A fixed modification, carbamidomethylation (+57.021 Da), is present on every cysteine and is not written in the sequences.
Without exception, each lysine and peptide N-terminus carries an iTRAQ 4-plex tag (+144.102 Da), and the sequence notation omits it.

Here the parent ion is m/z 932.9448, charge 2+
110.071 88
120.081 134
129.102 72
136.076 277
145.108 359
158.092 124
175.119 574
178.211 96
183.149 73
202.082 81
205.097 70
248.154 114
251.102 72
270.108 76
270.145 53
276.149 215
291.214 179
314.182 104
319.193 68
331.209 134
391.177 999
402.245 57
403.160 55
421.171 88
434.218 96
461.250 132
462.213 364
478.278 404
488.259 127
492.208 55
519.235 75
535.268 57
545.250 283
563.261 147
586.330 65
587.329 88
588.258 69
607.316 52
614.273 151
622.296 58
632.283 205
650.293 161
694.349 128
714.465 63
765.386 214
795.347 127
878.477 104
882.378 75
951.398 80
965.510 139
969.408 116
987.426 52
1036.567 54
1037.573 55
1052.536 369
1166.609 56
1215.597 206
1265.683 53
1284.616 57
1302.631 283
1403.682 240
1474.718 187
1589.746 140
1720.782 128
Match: MDATSYSSIASEFGVR
Est. probability: 99%
Modifications: only the fixed ones | Calculated monoisotopic mass: 1863.8795 Da | Intensity explained: 79% | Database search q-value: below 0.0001 | Source protein: Protein disulfide-isomerase TMX3 (Tmx3, Q8BXZ1) | Protein positions: 85-100 | Protein's organism: Mus musculus | Order not shown by the fragments: G14-V15
Interpreted peaks:
120.081,Imm-F
136.076,Imm-Y
145.108,cleaved tag
158.092,y1-17
175.119,y1
205.097,internal FG
248.154,a1
251.102,internal SY
276.149,b1
314.182,y3-17
331.209,y3
391.177,b2
421.171,internal SEFG
434.218,a3
461.250,y4-17
462.213,b3
478.278,y4
535.268,a4
545.250,b4-18
563.261,b4
607.316,y5
622.296,a5
632.283,b5-18
650.293,b5
694.349,y6
765.386,y7
795.347,b6-18
878.477,y8
882.378,b7-18
965.510,y9
969.408,b8-18
987.426,b8
1052.536,y10
1215.597,y11
1284.616,y12-18
1302.631,y12
1403.682,y13
1474.718,y14
1589.746,y15

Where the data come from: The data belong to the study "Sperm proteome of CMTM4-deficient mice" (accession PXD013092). Organism of origin: Mus musculus. Recorded for this sample: material: sperm; itraq mix: Cmtm4 knockout and wild type. The proteins had been digested by trypsin. The instrument was Q Exactive.